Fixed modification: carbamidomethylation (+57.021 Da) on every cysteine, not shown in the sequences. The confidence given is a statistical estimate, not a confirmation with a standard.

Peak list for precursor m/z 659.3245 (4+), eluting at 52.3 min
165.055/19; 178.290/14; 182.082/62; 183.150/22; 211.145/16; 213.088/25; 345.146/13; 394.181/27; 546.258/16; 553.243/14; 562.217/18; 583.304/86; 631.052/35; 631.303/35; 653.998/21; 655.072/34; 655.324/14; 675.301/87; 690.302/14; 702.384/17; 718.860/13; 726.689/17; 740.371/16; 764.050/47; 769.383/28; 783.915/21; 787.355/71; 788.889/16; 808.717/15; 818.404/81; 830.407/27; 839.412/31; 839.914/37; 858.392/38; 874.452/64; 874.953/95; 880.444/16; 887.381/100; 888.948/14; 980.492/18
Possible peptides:
1. LPYGDEPDPITHLQTVAPHHAYY (0.98)
Mods: none | Elemental formula: C122H172N30O36 | Theoretical neutral mass: 2633.2551 Da | Precursor mass error: +5.2 ppm | From protein: Uncharacterized protein YjjI (yjjI, P37342) | Residues the ladder does not order: Y3-D5, P7-D8, P9-I10, H12-Q14
Ion assignments: y_1+ (182.082) | a_2+ (183.150) | b_2+ (211.145) | int PD (213.088) | y_2+ (345.146) | y_6++ (394.181) | b_5+ (546.258) | y_4+ (553.243) | int PYGDE (562.217) | y_15+++ (583.304) | y_22++++ (631.052) | y_22++++ iso1 (631.303) | y_17+++ (653.998) | p-NH3++++ (655.072) | p-NH3++++ iso1 (655.324) | b_6+ (675.301) | y_5+ (690.302) | y_12++ (718.860) | b_20+++ (740.371) | b_21+++ (764.050) | y_13++ (769.383) | y_6+ (787.355) | b_14++ (788.889) | y_21+++ (808.717) | b_22+++ (818.404) | b_15-H2O++ (830.407) | b_15++ (839.412) | b_15++ iso1 (839.914) | y_7+ (858.392) | y_15++ (874.452) | y_15++ iso1 (874.953) | b_8+ (887.381) | b_16++ (888.948) | y_17++ (980.492)

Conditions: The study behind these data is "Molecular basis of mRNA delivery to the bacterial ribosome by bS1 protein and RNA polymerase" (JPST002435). Organism: Escherichia coli. The proteins were cleaved with trypsin. Run on Orbitrap Fusion Lumos, fragmented with HCD.